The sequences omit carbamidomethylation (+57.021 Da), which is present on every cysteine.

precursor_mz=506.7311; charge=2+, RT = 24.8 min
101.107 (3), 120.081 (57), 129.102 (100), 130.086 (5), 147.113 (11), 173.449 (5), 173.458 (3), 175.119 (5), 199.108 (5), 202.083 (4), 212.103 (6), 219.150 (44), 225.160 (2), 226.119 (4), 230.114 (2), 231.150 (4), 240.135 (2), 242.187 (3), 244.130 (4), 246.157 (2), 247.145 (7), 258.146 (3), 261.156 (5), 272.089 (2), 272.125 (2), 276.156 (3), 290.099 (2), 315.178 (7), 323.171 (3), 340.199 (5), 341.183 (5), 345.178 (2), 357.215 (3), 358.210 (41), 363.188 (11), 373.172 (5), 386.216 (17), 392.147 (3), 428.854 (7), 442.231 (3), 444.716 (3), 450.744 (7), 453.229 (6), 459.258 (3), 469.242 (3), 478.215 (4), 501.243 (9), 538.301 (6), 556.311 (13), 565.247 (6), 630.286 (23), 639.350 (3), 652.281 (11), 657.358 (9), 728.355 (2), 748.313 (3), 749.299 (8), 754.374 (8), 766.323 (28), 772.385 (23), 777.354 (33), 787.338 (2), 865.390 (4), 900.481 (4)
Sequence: FVNSSDSEK
Posterior probability: 99%
Other possibilities: n/a
Formula: C42H65N11O18; Bonds covered: 8 of 8; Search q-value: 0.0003; Source protein: DnaJ domain protein (HMPREF0397_1242, D5RDF7); Location: 193-201; Protein's organism: Fusobacterium nucleatum; Stretches of unproven order: none
Identified fragments:
101.107,imm(K)
120.081,imm(F)
129.102,y1-H2O+
130.086,y1-NH3+
147.113,y1+
219.150,a2+
247.145,b2+
258.146,y2-H2O+
272.089,int SSD-H2O
276.156,y2+
290.099,int SSD
345.178,y3-H2O+
363.188,y3+
478.215,y4+
565.247,y5+
652.281,y6+
748.313,y7-H2O+
749.299,y7-NH3+
766.323,y7+
865.390,y8+
Likely interfering peptide: LKDTPTPNK/2 at m/z 507.29, with b2+ 242.187, y2+ 261.156, b3+ 357.215, y3+ 358.210, y4+ 459.258, y5+ 556.311, y6+ 657.358, y7+ 772.385, y8+ 900.481

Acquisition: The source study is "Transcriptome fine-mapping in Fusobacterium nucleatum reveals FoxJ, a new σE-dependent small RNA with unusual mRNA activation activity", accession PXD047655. This one is from Fusobacterium nucleatum subsp. nucleatum ATCC 23726. The sample: strain: ATCC 23726; material: cells; genome: NZ_CP028109.1. Proteins were cut into peptides with trypsin. The measurements used Orbitrap Fusion as the mass spectrometer and HCD for fragmentation.